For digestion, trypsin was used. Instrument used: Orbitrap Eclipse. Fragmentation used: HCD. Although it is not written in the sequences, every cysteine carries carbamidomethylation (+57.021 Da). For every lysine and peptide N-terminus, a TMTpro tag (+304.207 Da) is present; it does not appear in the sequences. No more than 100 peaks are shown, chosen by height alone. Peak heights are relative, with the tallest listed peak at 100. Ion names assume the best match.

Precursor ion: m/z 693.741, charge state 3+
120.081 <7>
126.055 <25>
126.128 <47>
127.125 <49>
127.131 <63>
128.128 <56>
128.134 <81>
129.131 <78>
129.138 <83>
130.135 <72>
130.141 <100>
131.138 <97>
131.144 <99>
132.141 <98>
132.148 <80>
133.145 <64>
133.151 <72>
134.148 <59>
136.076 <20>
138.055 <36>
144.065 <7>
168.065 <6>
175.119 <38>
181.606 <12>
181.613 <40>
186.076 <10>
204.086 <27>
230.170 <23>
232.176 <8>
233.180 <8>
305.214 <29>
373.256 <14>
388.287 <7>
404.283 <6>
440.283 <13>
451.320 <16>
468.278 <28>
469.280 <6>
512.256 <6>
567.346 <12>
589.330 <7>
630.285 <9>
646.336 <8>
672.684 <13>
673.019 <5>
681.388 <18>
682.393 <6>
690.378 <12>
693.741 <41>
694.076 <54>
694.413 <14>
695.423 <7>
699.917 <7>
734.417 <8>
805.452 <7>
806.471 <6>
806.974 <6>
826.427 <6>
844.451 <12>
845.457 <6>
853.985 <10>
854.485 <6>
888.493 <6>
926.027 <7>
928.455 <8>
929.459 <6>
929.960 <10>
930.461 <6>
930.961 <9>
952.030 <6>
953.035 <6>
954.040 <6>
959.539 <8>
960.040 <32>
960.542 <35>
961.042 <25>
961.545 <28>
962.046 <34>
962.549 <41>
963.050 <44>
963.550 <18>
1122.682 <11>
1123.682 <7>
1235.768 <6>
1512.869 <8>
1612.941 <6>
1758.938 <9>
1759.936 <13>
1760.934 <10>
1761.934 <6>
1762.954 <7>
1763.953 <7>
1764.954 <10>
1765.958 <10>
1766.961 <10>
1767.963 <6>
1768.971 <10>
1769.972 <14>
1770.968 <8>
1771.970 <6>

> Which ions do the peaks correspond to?
y1 +R = 175.12, y3 +VV = 373.26, y5 +SE = 589.33, y6 +T = 690.38, y7 +K = 1122.68, y8 +I = 1235.77, y9(2+) +Y = 699.92, y10 +N = 1512.87, y11(2+) +V = 806.47, b1 +Y = 468.28, b2 +V = 567.35, b3 +N = 681.39, b4 +Y = 844.45, b9(2+) = 853.99, a1 = 440.28, p(3+) = 693.74, imm Y = 136.08, tag ion = 305.21, reporter ion = 126.13, reporter ion = 127.13, reporter ion = 127.13, reporter ion = 128.13, reporter ion = 128.13, reporter ion = 129.13, reporter ion = 129.14, reporter ion = 130.14, reporter ion = 130.14, reporter ion = 131.14, reporter ion = 131.14, reporter ion = 132.14, reporter ion = 132.15, reporter ion = 133.15, reporter ion = 133.15, reporter ion = 134.15, b1+i = 469.28, b3+i = 682.39, p(3+)+i = 694.08, p(3+)+2i = 694.41, y11(2+)+i = 806.97, b4+i = 845.46, b9(2+)+i = 854.49, y7+i = 1123.68

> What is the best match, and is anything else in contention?
YVNYIKTSEVVR
How sure: high

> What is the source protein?
Endoplasmic reticulum membrane protein complex subunit 7 (EMC7, Q9NPA0), residues 122 to 133.